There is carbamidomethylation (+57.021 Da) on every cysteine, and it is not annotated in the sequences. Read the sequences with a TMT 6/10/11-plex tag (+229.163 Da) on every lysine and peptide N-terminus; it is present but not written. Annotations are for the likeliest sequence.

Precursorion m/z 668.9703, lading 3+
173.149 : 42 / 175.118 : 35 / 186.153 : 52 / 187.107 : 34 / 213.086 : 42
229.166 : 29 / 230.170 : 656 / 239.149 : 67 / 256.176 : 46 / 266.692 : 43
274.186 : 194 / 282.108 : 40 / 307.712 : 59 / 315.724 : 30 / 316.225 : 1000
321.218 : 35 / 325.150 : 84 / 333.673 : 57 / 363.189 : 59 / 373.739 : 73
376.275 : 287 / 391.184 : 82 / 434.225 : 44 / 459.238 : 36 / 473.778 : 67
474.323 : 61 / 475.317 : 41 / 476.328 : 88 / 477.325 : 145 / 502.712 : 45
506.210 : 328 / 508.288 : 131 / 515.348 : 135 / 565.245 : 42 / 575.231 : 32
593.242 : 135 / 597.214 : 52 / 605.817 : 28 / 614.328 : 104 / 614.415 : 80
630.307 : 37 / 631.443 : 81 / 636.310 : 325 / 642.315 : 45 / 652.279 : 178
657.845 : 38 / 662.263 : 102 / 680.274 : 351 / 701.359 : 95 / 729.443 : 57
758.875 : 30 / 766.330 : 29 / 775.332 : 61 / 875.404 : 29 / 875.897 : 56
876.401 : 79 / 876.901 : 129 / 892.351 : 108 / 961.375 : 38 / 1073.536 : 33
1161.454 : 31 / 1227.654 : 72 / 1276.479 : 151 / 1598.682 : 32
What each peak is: y3^2+ 316.225, whole tag 230.170, y1 376.275, y2-NH3 515.348, y7-H3PO4^2+ 508.288, y9-H3PO4^2+ 614.328, y11-H3PO4^2+ 701.359, y3 631.443, y3-NH3 614.415, y4^2+ 373.739, y9-H3PO4 1227.654, y6^2+ 473.778, y3-NH3^2+ 307.712, y4-NH3 729.443, y2^2+ 266.692, y10-H3PO4^2+ 657.845, y12-H3PO4^2+ 758.875
Matches: {"CDSSPDS[Phospho]AEDVRK via the M+1 peak": 0.70, "another sequence or form": 0.30}
Precursor neutral mass: 2003.889 Da (M+1 peak)

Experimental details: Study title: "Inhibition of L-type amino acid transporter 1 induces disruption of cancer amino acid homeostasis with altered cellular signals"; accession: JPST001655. Species of origin: Homo sapiens. Sample details: material: biliary tract cancer cells; strain: KKU-100; time: 15 min; extract: Fe(III)-IMAC phosphopeptide enrichment. Enzymatic digestion was performed using trypsin. Acquisition instrument: Q Exactive.